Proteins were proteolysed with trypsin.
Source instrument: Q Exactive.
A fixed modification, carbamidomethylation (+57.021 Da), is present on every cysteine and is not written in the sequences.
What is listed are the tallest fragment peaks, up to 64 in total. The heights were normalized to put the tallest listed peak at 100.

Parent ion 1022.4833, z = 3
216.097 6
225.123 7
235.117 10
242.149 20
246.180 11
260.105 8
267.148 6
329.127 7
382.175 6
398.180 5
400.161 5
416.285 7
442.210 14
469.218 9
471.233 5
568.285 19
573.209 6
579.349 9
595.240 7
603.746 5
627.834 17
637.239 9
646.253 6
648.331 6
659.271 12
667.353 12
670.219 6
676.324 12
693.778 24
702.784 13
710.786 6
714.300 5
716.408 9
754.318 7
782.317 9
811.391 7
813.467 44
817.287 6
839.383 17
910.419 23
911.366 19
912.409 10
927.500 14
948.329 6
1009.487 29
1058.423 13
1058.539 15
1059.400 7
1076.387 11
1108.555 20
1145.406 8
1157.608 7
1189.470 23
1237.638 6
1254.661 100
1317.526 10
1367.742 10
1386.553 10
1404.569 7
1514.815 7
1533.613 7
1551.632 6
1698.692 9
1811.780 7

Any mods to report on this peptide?
None.

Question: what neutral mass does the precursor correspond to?
In daltons, 3064.428, from (m/z − 1.00728) × 3.

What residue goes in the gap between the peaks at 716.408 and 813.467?
gap=97.059; residue=proline (P); residue mass=97.053

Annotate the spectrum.
246.180 -> y2, 416.285 -> y4, 579.349 -> y5, 716.408 -> y6, 813.467 -> y7, 927.500 -> y8, 1058.539 -> y9, 1157.608 -> y10, 1254.661 -> y11, 627.834 -> y11 2+, 1367.742 -> y12, 1514.815 -> y13, 242.149 -> b2, 782.317 -> b6, 911.366 -> b7, 1058.423 -> b8, 1189.470 -> b9, 595.240 -> b9 2+, 1317.526 -> b10, 659.271 -> b10 2+, 1404.569 -> b11, 702.784 -> b11 2+, 1551.632 -> b12, 1698.692 -> b13, 1811.780 -> b14, 1237.638 -> y11-NH3, 225.123 -> b2-NH3, 1386.553 -> b11-H2O, 693.778 -> b11-H2O 2+, 1533.613 -> b12-H2O, 216.097 -> internal QS, 235.117 -> internal PH, 260.105 -> internal MQ, 382.175 -> internal SFF, 398.180 -> internal PHY, 442.210 -> internal PVMN, 469.218 -> internal PHYA, 471.233 -> internal HYAV, 568.285 -> internal PHYAV, 667.353 -> internal PHYAVV, 676.324 -> internal PVMNPH

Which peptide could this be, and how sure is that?
LQCDQHEFMQSFFLPVMNPHYAVVK (confident)

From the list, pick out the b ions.
b2, b6, b7, b8, b9, b10, b11, b12, b13 and b14.